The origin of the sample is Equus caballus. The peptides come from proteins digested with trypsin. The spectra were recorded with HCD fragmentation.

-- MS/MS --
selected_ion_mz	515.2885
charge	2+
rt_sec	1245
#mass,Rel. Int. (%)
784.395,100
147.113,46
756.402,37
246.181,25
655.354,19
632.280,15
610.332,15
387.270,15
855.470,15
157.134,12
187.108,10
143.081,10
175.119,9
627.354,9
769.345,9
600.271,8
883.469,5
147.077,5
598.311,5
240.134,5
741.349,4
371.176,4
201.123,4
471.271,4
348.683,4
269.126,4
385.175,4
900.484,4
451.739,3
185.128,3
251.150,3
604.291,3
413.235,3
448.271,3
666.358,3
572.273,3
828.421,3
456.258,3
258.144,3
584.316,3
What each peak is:
mz,ion
147.113,y1
157.134,a2
185.128,b2
246.181,y2
456.258,b4
584.316,b6
627.354,a7
655.354,b7
756.402,a8
784.395,b8
828.421,y8-17
855.470,a9
883.469,b9
Likeliest peptide: AIDRAGAEVK, almost certain
Chemical formula: C43H76N14O15
Monoisotopic mass: 1028.5615 Da
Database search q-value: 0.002
Observed mass: 1028.562 Da